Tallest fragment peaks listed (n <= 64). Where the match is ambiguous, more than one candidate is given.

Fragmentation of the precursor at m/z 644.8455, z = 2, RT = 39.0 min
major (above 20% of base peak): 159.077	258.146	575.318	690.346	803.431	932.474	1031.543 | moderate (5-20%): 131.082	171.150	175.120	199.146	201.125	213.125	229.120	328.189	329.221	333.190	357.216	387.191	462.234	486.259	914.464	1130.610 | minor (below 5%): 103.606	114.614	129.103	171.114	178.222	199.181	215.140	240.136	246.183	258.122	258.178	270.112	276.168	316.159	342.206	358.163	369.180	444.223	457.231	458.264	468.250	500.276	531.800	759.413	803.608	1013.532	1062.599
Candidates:
- SAVVELDLEGTR (high)
Chemical formula: C54H93N15O21
Calculated monoisotopic mass: 1287.6670 Da
Precursor error: +7.3 ppm
Intensity explained: 90%
Bond coverage: 10 of 11
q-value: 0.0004
Observed mass: 1287.676 Da
Termini: one end was not made by the enzyme
Residues whose order the peaks leave open: S1-A2
Explained peaks:
131.082 a2
159.077 b2
171.114 int(AV)
171.150 int(VV-CO)
175.120 y1
199.146 int(VV)
201.125 int(VE-CO)
229.120 int(VE)
240.136 b3-H2O
258.146 b3
276.168 y2
328.189 int(VVE)
329.221 a4
333.190 y3
342.206 int(VEL)
357.216 b4
358.163 int(ELD)
444.223 y4-H2O
457.231 int(VELD)
458.264 a5
462.234 y4
468.250 b5-H2O
486.259 b5
575.318 y5
690.346 y6
803.431 y7
914.464 y8-H2O
932.474 y8
1031.543 y9
1130.610 y10

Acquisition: Conditions of this sample: run type: standard; material: synthetic tryptic peptide pool. MS/MS on Orbitrap Fusion ETD, fragmentation by HCD. Source: synthetic peptides.